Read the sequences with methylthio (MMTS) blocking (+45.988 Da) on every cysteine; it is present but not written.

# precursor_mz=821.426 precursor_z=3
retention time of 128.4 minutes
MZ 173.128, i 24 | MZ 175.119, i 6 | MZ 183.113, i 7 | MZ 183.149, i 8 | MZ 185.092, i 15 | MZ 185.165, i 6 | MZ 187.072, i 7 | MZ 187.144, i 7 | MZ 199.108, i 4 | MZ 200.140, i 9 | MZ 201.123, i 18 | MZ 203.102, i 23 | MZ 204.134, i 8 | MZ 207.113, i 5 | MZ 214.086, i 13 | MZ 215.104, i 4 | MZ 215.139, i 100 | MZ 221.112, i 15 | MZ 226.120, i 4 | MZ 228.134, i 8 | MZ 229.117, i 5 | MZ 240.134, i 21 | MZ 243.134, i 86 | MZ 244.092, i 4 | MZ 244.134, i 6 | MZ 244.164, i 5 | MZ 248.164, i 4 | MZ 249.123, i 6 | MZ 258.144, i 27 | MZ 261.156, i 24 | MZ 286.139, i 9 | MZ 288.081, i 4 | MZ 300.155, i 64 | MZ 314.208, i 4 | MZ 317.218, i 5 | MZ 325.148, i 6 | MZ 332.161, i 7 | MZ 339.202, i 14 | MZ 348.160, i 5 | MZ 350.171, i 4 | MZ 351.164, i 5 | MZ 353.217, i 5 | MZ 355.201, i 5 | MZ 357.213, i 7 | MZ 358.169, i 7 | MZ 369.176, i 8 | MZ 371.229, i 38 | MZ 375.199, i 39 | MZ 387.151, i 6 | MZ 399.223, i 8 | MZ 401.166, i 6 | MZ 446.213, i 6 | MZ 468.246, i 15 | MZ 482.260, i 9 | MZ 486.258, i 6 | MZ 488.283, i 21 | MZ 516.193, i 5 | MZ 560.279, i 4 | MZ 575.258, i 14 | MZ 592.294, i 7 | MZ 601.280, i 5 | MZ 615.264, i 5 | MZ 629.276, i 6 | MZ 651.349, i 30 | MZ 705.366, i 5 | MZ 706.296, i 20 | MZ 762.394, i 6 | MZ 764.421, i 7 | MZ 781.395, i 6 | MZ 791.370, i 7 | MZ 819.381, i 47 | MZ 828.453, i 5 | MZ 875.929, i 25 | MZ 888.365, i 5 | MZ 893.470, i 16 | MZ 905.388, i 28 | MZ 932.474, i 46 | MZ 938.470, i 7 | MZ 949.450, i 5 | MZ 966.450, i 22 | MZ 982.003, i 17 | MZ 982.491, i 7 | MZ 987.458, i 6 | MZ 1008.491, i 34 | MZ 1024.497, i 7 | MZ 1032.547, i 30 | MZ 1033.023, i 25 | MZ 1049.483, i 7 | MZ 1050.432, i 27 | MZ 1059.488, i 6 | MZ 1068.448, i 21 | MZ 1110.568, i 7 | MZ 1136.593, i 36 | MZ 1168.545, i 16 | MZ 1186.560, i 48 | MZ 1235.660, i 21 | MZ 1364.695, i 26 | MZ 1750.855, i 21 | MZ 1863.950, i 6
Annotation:
y2	204.134
y3	261.156
y4	375.199
y5	488.283
y6	651.349
y7	764.421
y8	893.470
y9	1008.491
y10	1136.593
y11	1235.660
y12	1364.695
y16	1750.855
y16²⁺	875.929
y17	1863.950
y17²⁺	932.474
y18²⁺	982.003
y21²⁺	1110.568
b2	243.134
b3	300.155
b4	399.223
y4-NH3	358.169
y10-NH3²⁺	560.279
y14-NH3²⁺	781.395
b5-H2O	482.260
a2	215.139
a4	371.229
int. VT-CO	173.128
int. VT-H2O	183.113
int. EG	187.072
int. IN-CO	200.140
int. VT	201.123
int. DV	215.104
int. IN	228.134
int. VE	229.117
int. GVT-H2O	240.134
int. GVT	258.144
int. EGV	286.139
int. GDD	288.081
int. TVL	314.208
int. EVK-H2O	339.202
int. EVK	357.213
int. GDDV	387.151
int. LGDD	401.166
int. KDEI	486.258
Top candidate: LEGVTVLGDDVEVKDEIYINGGK [0.99]
Molecular formula: C108H176N26O39
Calculated monoisotopic mass: 2461.2588 Da
Bond coverage: 17 of 22
Organism: Saccharomyces cerevisiae

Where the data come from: The sample was taken from Saccharomyces cerevisiae. Sample details: material: whole cell lysate, affinity pulldown eluate; medium: YPD; time: mid-exponential phase. Enzymatic digestion was performed using trypsin. The mass spectrometer was Q Exactive.